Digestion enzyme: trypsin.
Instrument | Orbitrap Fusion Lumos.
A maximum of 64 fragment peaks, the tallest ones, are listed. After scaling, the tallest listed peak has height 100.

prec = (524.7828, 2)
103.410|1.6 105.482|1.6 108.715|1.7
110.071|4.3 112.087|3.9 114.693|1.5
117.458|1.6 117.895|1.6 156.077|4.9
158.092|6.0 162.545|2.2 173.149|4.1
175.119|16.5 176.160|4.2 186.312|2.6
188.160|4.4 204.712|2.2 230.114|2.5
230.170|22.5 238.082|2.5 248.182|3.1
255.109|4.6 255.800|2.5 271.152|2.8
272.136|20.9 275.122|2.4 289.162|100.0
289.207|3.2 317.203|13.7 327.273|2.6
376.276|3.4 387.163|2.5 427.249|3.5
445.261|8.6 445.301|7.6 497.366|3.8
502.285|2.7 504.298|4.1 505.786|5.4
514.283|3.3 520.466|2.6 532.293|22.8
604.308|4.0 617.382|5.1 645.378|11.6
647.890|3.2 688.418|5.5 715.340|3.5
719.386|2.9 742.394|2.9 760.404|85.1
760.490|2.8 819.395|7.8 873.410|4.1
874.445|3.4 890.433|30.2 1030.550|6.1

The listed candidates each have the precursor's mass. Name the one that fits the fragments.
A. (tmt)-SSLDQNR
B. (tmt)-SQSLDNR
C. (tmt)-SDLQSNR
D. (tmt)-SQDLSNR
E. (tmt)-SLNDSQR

Option: B; peptide: (tmt)-SQSLDNR.

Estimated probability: 99%
Fragment assignments: 175.119 [y(1)], 289.162 [y(2)], 604.308 [y(5)], 317.203 [b(1)], 445.261 [b(2)], 532.293 [b(3)], 645.378 [b(4)], 760.404 [b(5)], 874.445 [b(6)], 158.092 [y(1)-NH3], 271.152 [y(2)-H2O], 272.136 [y(2)-NH3], 387.163 [y(3)-NH3], 715.340 [y(6)-NH3], 427.249 [b(2)-H2O], 514.283 [b(3)-H2O], 742.394 [b(5)-H2O], 289.207 [a(1)], 504.298 [a(3)], 617.382 [a(4)], 112.087 [imm. R-NH3], 230.170 [cleaved tag]